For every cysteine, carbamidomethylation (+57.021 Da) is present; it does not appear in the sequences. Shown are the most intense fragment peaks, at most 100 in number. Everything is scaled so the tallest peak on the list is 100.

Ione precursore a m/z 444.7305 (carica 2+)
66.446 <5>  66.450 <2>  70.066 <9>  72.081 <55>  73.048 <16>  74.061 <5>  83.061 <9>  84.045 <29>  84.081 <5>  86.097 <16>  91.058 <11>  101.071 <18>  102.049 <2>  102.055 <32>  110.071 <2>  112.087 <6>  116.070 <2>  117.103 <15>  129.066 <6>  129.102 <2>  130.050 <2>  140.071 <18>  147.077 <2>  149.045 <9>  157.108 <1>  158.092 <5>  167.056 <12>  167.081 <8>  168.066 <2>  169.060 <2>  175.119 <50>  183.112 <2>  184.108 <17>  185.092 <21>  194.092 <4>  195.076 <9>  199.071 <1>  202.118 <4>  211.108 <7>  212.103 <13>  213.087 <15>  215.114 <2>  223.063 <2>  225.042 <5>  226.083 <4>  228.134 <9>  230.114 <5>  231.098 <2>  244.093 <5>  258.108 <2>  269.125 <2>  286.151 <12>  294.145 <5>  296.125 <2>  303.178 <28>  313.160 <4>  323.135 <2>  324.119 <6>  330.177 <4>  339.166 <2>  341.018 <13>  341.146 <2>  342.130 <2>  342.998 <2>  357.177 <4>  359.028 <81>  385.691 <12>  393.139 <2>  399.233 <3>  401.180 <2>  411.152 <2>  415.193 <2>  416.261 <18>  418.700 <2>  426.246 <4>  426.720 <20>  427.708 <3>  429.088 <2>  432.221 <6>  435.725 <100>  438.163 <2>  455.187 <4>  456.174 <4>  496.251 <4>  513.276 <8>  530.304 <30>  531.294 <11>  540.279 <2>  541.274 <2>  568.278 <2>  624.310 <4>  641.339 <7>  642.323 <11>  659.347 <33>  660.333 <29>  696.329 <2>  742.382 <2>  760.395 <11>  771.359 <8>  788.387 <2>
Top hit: QTENLQR
Certainty: confident
Chemical formula: C35H61N13O14
Backbone bonds with an ion: 6 of 6
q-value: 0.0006
Observed mass: 887.446 Da
Residues the ladder does not order: none
Peak assignments:
mz,ion
435.725,prec-H2O++
175.119,y1
659.347,y5
102.055,imm(E)
530.304,y4
84.045,imm(E-H2O)
303.178,y2
416.261,y3
101.071,a1
86.097,imm(L/I)
213.087,b2-NH3
212.103,b2-H2O
286.151,y2-NH3
760.395,y6
642.323,y5-NH3
228.134,internal-NL
513.276,y4-NH3
641.339,y5-H2O
112.087,imm(R-NH3)
158.092,y1-NH3
244.093,internal-EN
230.114,b2
74.061,imm(T)
202.118,a2
226.083,internal-EN-H2O
330.177,y5++
357.177,internal-ENL
456.174,b4-NH3
455.187,b4-H2O
399.233,y3-NH3
742.382,y6-H2O
341.146,b3-H2O
568.278,b5-H2O
342.130,b3-NH3
339.166,internal-ENL-H2O
696.329,b6-H2O
231.098,internal-TE
157.108,y1-H2O

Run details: Material from Mus musculus was analysed. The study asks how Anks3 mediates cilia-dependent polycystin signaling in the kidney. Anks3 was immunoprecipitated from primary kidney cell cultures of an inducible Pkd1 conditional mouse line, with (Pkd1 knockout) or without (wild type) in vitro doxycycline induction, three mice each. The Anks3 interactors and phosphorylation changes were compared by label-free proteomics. Sample details: strain: Pkd1 flox/flox; Pax8rtTA; TetOCre; material: primary kidney cell culture; extract: anti-Anks3 immunoprecipitate, 75 kDa gel band. Digestion protease: trypsin. These spectra were measured on Q Exactive Plus.